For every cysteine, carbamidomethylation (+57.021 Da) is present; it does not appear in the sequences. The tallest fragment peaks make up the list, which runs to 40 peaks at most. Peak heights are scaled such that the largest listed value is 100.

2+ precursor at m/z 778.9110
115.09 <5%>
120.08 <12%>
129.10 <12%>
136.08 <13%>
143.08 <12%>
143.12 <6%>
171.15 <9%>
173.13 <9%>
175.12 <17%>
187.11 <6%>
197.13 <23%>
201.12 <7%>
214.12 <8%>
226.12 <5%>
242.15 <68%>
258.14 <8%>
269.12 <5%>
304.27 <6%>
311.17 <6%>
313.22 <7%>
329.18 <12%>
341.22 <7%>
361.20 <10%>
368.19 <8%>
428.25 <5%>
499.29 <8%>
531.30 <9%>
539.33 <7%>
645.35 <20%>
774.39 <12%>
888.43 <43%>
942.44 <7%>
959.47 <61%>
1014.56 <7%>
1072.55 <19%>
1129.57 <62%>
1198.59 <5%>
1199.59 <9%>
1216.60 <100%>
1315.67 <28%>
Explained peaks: 175.12 [y_1+ +R], 361.20 [y_2+ +W], 531.30 [y_4+ +GL], 645.35 [y_5+ +N], 774.39 [y_6+ +E], 888.43 [y_7+ +N], 959.47 [y_8+ +A], 1072.55 [y_9+ +L], 1129.57 [y_10+ +G], 1216.60 [y_11+ +S], 1315.67 [y_12+ +V], 143.08 [b_2+ +AA], 242.15 [b_3+ +V], 341.22 [b_4+ +V], 428.25 [b_5+ +S], 942.44 [y_8-NH3+], 1198.59 [y_11-H2O+], 1199.59 [y_11-NH3+], 115.09 [a_2+], 313.22 [a_4+], 187.11 [int. VS], 258.14 [int. SGL], 329.18 [int. SGLA]
Hits:
1. AAVVSGLANENGLWR [0.99]
Formula: C68H109N21O21 | Bonds covered: 12 of 14 | Residues the ladder does not order: G12-L13

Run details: organism=Toxoplasma gondii GT1. Experimental condition: material: tachyzoites. The protease used was trypsin. Acquired on Q Exactive.